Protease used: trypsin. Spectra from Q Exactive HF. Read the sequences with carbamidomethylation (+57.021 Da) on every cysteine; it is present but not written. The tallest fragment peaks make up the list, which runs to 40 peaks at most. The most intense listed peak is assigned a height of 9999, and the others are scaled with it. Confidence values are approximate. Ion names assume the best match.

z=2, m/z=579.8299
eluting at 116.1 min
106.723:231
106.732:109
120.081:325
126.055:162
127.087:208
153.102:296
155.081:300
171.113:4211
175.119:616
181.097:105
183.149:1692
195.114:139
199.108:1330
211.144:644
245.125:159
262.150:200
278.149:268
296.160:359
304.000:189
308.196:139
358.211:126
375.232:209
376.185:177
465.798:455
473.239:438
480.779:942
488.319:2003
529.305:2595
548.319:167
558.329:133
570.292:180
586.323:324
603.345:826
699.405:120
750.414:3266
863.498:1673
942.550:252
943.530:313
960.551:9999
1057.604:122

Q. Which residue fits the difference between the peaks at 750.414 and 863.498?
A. Difference 113.084, in line with leucine or isoleucine (L/I) (residue mass 113.084).

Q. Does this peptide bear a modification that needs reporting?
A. No modifications to list.

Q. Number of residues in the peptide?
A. 10 amino acid residues.

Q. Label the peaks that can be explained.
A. 120.081 [immonium F] | 171.113 [a2] | 175.119 [y1] | 181.097 [b2-H2O] | 183.149 [int PI-CO] | 195.114 [int PP] | 199.108 [b2] | 211.144 [int PI] | 245.125 [y2-NH3] | 262.150 [y2] | 278.149 [b3-H2O] | 296.160 [b3] | 308.196 [int PPI] | 358.211 [y3-NH3] | 375.232 [y3] | 376.185 [int IFD] | 473.239 [int PIFD] | 480.779 [y8²⁺] | 488.319 [y4] | 529.305 [y9²⁺] | 570.292 [int PPIFD] | 586.323 [y5-NH3] | 603.345 [y5] | 699.405 [int PIFDLL] | 750.414 [y6] | 863.498 [y7] | 943.530 [y8-NH3] | 960.551 [y8] | 1057.604 [y9]

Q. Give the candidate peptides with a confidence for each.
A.
#1 TPPIFDLLSR - high, 99%

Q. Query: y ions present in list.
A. y1, y2, y3, y4, y5, y6, y7, y8 and y9.

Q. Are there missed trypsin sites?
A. Count: 0.